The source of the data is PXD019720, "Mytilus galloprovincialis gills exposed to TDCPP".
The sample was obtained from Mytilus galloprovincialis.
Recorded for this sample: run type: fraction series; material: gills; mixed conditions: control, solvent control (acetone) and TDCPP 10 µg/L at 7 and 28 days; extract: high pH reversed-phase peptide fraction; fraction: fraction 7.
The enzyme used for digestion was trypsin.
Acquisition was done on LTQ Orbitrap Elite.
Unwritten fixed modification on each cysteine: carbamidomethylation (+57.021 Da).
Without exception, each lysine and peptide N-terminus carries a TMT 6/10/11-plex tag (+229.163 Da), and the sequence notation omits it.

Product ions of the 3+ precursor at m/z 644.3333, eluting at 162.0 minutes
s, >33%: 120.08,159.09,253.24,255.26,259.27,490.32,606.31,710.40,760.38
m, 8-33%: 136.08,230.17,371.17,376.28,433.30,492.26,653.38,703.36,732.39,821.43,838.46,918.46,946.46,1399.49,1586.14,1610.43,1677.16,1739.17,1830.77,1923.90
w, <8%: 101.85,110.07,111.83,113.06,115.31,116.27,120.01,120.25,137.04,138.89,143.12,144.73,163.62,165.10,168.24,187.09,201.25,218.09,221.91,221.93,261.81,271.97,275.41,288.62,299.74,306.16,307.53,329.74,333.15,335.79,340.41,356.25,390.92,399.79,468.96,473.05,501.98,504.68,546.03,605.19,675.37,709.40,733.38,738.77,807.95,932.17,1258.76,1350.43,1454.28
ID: FDNPGWFQGYGGK - high
PTMs: only the fixed ones; Molecular formula: C86[13C]8H129N19[15N]2O23; Cleavages seen: 11 of 12; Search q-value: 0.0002; Neutral mass: 1929.978 Da
Explained peaks: 376.28 y1, 433.30 y2, 490.32 y3, 653.38 y4, 710.40 y5, 838.46 y6, 492.26 b2, 606.31 b3, 703.36 b4, 760.38 b5, 946.46 b6, 821.43 y6-NH3, 675.37 a4, 732.39 a5, 918.46 a6, 333.15 internal-FQG, 120.08 Imm-F, 136.08 Imm-Y, 159.09 Imm-W, 230.17 intact tag